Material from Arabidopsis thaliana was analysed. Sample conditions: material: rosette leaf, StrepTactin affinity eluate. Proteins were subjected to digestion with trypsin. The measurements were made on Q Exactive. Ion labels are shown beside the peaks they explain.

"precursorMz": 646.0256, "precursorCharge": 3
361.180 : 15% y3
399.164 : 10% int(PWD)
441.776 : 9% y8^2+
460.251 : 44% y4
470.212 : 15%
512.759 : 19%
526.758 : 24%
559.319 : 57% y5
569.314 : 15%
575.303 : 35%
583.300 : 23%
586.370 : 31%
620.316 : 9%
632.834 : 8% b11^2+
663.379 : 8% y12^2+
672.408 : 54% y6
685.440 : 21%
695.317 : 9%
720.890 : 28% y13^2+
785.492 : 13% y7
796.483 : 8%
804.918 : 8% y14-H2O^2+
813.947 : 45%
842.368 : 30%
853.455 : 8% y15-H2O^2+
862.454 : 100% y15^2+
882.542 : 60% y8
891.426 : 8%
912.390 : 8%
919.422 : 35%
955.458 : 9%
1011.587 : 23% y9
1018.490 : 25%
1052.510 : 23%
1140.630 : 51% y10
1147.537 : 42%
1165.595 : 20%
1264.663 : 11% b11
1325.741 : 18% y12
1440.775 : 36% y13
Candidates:
1. VLPWDGKEEPLLVVADR: 99%
Mods: none
Theoretical neutral mass: 1935.0466 Da
Bond coverage: 11 of 16
Observed mass: 1935.055 Da
Order taken from the database: V1-L2, P3-W4, G6-K7, A15-R17